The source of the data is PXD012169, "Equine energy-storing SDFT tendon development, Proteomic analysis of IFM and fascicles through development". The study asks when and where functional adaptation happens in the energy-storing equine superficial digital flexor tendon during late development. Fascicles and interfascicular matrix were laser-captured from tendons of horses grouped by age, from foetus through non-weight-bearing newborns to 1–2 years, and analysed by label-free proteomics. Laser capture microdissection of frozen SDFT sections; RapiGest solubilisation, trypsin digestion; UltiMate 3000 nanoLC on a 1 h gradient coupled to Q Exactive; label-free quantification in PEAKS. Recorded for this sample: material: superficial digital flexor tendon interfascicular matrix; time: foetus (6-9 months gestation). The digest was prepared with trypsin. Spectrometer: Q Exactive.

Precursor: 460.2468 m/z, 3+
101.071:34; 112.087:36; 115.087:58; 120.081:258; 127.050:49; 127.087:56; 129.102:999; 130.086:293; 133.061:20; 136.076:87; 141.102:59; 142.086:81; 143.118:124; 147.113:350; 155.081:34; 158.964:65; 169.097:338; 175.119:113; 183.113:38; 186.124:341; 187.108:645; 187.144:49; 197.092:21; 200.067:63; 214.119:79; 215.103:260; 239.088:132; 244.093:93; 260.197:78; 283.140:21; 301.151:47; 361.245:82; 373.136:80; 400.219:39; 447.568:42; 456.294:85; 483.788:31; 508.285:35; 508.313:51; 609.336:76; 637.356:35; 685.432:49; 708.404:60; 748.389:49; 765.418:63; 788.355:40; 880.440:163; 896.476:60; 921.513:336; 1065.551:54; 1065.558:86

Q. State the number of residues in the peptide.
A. Residue count: 12.

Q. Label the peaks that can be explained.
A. {"imm(Q)": 101.07, "imm(F)": 120.08, "y1-18": 129.10, "y1-17": 130.09, "y1": 147.11, "a2": 187.11, "b2-18": 197.09, "b2": 215.10, "y2": 260.20, "int(GKD)": 301.15, "y3": 361.25, "int(DQE)": 373.14, "int(DVGK)": 400.22, "y4": 508.31, "y5": 637.36, "y6-17": 748.39, "y6": 765.42, "y7": 880.44, "y9": 1065.56}

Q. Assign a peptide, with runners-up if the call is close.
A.
1. VDVGKDQEFTIK 99%

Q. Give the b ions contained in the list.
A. b2.

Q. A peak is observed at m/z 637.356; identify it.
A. The ion observed at m/z 637.356 is y5. It represents the last 5 residues (EFTIK), charge 1+.

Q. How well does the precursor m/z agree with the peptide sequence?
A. A theoretical m/z of 460.2453 puts the error at +3.3 ppm.